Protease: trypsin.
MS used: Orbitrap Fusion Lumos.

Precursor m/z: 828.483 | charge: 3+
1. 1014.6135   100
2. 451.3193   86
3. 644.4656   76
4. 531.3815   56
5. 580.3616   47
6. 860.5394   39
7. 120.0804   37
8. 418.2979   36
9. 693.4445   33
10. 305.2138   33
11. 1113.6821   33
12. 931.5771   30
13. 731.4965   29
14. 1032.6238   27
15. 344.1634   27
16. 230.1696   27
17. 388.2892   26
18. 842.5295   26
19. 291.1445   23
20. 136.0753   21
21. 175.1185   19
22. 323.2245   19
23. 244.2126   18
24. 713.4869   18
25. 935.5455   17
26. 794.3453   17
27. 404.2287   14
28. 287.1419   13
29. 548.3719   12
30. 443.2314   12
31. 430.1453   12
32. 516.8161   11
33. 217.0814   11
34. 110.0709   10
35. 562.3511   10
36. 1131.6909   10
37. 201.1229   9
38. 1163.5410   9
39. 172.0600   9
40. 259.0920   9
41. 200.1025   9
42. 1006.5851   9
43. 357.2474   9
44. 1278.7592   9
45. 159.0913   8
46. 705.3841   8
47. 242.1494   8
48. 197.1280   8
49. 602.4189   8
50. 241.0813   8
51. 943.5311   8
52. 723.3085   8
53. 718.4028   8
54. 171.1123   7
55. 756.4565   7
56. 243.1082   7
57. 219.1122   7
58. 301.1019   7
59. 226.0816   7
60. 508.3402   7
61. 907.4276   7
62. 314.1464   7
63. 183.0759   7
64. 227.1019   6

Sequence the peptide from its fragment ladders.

Precursor: m/z 828.483; charge: 3+; neutral mass: 2482.427 Da.

From the C-terminus, the y series, with water plus one proton (19.018) as its origin:
y1 451.3193: +432.3015 = K(+304.21)
y2 580.3616: +129.0423 = E
y3 693.4445: +113.0829 = L/I
y5 935.5455: +242.1010 = a gap that may be N + Q (this step gives no order)
y6 1006.5851: +71.0396 = A
Subtracting the last y ion from MH+: 1476.85 = an unread stretch

b ladder as read from the N-terminus, with a proton (1.007) as the base:
b1 418.2979: +417.2906 = L/I with the terminal +304.21
b2 531.3815: +113.0836 = L/I
b3 644.4656: +113.0841 = L/I
b4 731.4965: +87.0309 = S
b5 860.5394: +129.0429 = E
b6 931.5771: +71.0377 = A
b7 1032.6238: +101.0467 = T
b8 1131.6909: +99.0671 = V
b9 1278.7592: +147.0683 = F

The complement of y 1006.5851 lies 199.10 from b 1278.7592: a gap that may be A + Q (this step gives no order)

Combined: [+304.2071]-LLLSEATVF(199.10 Da)A(242.1010 Da)LEK[+304.2071]. These steps give only the mass of each gap. L = Leu or Ile.

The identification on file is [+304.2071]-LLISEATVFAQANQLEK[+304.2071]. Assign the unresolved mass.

- AQ: calculated 199.096, observed 199.10
- NQ: calculated 242.102, observed 242.1010
Whole peptide: calculated 2482.429 Da, measured 2482.427.

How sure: very strong, 99%
Assigned peaks: 120.0804 Imm-F, 200.1025 int. AQ, 201.1229 int. IS, 217.0814 int. SE, 219.1122 int. FA, 242.1494 int. QL, 243.1082 int. NQ, 305.2138 cleaved tag, 314.1464 int. QAN, 418.2979 b1, 451.3193 y1, 531.3815 b2, 562.3511 y2-H2O, 580.3616 y2, 644.4656 b3, 693.4445 y3, 713.4869 b4-H2O, 731.4965 b4, 842.5295 b5-H2O, 860.5394 b5, 931.5771 b6, 935.5455 y5, 1006.5851 y6, 1014.6135 b7-H2O, 1032.6238 b7, 1113.6821 b8-H2O, 1131.6909 b8, 1278.7592 b9